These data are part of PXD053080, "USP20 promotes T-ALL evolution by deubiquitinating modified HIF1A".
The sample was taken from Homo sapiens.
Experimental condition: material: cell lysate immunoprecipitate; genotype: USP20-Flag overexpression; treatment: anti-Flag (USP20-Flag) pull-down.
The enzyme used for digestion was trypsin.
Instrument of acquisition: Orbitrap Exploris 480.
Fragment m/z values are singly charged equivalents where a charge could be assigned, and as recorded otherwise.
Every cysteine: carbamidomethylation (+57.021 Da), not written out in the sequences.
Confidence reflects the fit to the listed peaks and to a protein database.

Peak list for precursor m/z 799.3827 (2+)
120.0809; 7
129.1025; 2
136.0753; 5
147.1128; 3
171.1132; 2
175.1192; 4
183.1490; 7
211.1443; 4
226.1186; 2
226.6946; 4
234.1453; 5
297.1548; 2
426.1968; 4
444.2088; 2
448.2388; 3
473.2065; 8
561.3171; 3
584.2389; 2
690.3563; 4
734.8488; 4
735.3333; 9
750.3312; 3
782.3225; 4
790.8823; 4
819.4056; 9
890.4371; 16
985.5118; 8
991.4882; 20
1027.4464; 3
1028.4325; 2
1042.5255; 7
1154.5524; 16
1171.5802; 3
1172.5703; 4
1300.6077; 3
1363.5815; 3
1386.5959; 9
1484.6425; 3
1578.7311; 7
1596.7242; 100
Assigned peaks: 175.1192 = y1, 448.2388 = y3, 561.3171 = y4, 690.3563 = y5, 819.4056 = y6, 890.4371 = y7, 991.4882 = y8, 1154.5524 = y9, 171.1132 = b2, 444.2088 = b5, 297.1548 = b4-H2O, 426.1968 = b5-H2O, 136.0753 = Y immonium
Interpretation: LGSGEYTAEELCIR (very high, 99%)
Modifications: only the fixed ones; Chemical formula: C67H108N18O25S; Precursor mass error: +3.4 ppm; Matched intensity: 29%; Backbone bonds with an ion: 9 of 13; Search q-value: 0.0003; From protein: Tyrosine-protein kinase JAK1 (JAK1, P23458); Protein positions: 50-63; Species: Homo sapiens; Measured neutral mass: 1596.751 Da